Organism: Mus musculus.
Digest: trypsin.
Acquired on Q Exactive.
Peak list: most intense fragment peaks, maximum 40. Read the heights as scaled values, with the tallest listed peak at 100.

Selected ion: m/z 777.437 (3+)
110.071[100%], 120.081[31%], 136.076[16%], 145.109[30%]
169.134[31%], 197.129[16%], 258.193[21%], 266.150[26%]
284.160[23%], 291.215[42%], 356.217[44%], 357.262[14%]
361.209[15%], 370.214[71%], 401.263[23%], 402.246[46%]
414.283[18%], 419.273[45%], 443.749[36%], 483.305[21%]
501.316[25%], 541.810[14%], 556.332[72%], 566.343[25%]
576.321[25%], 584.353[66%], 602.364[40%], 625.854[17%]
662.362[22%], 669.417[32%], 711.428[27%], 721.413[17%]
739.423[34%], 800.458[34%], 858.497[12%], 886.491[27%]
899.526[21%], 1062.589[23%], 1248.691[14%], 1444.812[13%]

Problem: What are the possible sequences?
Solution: (+144.10)-IVGSTHFPVSVYVMLHQK(+144.10)
Conf.: very strong

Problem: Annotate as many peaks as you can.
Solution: 110.071 is imm(H), 120.081 is imm(F), 136.076 is imm(Y), 145.109 is whole tag, 169.134 is internal PV-CO, 197.129 is internal PV, 258.193 is b1, 266.150 is internal PVS-H2O, 284.160 is internal PVS, 291.215 is y1, 357.262 is b2, 361.209 is b6-H2O(2+), 370.214 is b6(2+), 401.263 is y2-H2O, 402.246 is y2-NH3, 414.283 is b3, 419.273 is y2, 443.749 is b7(2+), 483.305 is b4-H2O, 501.316 is b4, 541.810 is b9(2+), 556.332 is y3, 576.321 is b10-H2O(2+), 584.353 is b5-H2O, 602.364 is b5, 625.854 is b11-H2O(2+), 669.417 is y4, 711.428 is a6, 721.413 is b6-H2O, 739.423 is b6, 800.458 is y5, 858.497 is a7, 886.491 is b7, 899.526 is y6, 1062.589 is y7, 1248.691 is y9, 1444.812 is y11

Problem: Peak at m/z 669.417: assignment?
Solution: The peak at m/z 669.417 is y4: the last 4 residues (LHQK), charge 1+.